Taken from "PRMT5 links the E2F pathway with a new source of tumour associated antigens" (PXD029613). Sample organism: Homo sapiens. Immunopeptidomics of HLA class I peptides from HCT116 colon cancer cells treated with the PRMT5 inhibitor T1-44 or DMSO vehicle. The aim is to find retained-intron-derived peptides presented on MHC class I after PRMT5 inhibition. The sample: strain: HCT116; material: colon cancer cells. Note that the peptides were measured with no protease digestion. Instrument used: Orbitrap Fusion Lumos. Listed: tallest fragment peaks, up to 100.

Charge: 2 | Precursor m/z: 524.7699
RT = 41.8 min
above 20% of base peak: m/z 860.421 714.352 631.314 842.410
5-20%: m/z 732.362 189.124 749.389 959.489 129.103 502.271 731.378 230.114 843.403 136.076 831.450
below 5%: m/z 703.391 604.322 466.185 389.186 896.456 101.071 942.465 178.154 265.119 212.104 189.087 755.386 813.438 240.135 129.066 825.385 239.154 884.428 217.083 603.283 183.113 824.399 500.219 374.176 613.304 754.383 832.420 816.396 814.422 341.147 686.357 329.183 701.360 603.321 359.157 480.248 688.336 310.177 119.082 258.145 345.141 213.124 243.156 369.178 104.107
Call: KEMLETQVA
Posterior probability: 99%
Chemical formula: C44H77N11O16S
Monoisotopic mass: 1047.5270 Da
Protein: Centromere protein F (CENPF, P49454)
Protein positions: 2878-2886
Taxon: Homo sapiens
Order taken from the database: K1-E2
Peak annotations: b7 = 860.421; b6-H2O = 714.352; b5 = 631.314; b7-H2O = 842.410; b6 = 732.362; y2 = 189.124; b8 = 959.489; b4 = 502.271; TQ internal = 230.114; b3 = 389.186; imm. Q = 101.071; b8-NH3 = 942.465; TQ-H2O internal = 212.104; b2-H2O = 240.135; EML internal = 374.176; b5-H2O = 613.304; ETQ-H2O internal = 341.147; TQV internal = 329.183; a5 = 603.321; ETQ internal = 359.157; b8++ = 480.248; b2 = 258.145
Looks chimeric with: SEQVTRWAA, 2+, precursor 524.26. Ions: b2 = 217.083; b3 = 345.141; y5 = 604.322; b6 = 701.360; y6 = 703.391; y7 = 831.450